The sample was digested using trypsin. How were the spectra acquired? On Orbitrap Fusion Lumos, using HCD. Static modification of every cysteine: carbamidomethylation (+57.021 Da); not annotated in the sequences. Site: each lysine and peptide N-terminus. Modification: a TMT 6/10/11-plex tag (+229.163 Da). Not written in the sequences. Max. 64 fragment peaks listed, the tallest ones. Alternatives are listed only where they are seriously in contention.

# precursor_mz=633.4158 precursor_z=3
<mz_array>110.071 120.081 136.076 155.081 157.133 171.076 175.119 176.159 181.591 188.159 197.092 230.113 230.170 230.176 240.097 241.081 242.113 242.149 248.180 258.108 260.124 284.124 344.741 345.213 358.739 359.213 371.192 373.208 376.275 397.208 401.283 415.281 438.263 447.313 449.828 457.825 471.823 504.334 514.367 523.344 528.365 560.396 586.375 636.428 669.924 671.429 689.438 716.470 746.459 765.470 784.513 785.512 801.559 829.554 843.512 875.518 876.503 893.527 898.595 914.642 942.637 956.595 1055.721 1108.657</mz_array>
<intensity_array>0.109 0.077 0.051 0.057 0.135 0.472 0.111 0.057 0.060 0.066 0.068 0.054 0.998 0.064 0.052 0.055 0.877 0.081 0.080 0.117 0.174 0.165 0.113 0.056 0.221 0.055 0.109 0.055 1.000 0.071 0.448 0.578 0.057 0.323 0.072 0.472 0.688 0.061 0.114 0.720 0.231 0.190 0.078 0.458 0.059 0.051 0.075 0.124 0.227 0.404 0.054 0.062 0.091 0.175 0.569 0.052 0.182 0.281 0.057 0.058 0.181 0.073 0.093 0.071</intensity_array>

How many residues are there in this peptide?
Its length is 10 residues.

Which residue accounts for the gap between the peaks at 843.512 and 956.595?
The spacing of 113.083 matches leucine or isoleucine (L/I), whose residue mass is 113.084.

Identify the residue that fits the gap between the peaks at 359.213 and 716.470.
Gap 357.257: lysine (K) with a TMT 6/10/11-plex tag, residue mass 357.258.

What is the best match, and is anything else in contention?
EKIIIPEIQK - 0.99

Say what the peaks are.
{"y1+": 376.275, "whole tag": 230.170, "b4++": 471.823, "b3++": 415.281, "y5+": 843.512, "b5++": 528.365, "y4+": 746.459, "b2++": 358.739, "b4+": 942.637, "b3+": 829.554, "b2+": 716.470, "internal EIQ": 371.192, "b5+": 1055.721, "a3+": 801.559, "b8-NH3++": 689.438, "y6+": 956.595, "y2+": 504.334, "a4+": 914.642, "b1+": 359.213}

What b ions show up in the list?
b1, b2, b3, b4 and b5.

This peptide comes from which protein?
Exportin-2 (CSE1L, A0A0B8RZM8), residues 823 to 832.

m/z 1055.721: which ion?
m/z: 1055.721 | Ion: b5+ | Description: the first 5 residues (EKIII), charge 1+